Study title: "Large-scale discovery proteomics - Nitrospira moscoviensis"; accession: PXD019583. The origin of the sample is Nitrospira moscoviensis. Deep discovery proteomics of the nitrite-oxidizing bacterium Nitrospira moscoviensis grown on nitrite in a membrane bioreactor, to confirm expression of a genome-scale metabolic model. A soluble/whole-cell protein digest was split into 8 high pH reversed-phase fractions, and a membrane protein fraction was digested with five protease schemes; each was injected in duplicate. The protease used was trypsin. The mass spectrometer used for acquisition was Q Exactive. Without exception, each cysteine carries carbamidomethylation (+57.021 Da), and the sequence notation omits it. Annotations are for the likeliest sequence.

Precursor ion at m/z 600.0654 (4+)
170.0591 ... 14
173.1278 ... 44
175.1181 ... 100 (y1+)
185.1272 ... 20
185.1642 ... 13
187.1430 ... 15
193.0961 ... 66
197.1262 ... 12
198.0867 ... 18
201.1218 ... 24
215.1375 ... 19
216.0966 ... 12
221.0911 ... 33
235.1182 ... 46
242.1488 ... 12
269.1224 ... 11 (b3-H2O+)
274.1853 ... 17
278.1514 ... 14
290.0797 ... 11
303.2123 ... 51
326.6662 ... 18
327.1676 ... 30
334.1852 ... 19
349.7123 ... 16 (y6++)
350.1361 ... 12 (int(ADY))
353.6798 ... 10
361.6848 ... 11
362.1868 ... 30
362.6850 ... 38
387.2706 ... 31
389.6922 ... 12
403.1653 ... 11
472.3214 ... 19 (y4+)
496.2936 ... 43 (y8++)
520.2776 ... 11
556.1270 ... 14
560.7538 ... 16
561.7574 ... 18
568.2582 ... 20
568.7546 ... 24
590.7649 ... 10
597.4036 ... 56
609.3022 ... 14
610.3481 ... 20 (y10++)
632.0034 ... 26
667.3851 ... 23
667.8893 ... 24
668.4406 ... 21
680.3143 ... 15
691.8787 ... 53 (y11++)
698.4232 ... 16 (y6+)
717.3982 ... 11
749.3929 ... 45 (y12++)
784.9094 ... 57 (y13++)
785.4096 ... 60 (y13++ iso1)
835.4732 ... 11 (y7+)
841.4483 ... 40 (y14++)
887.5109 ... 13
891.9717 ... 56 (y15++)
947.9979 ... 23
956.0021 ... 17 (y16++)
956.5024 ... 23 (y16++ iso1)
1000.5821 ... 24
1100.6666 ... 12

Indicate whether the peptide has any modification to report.
Modifications to report: none.

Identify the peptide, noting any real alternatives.
ASQSLQTLADYLDRHPEALIR [high]

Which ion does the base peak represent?
m/z 175.1181 = y1+; the last residue (R), charge 1+.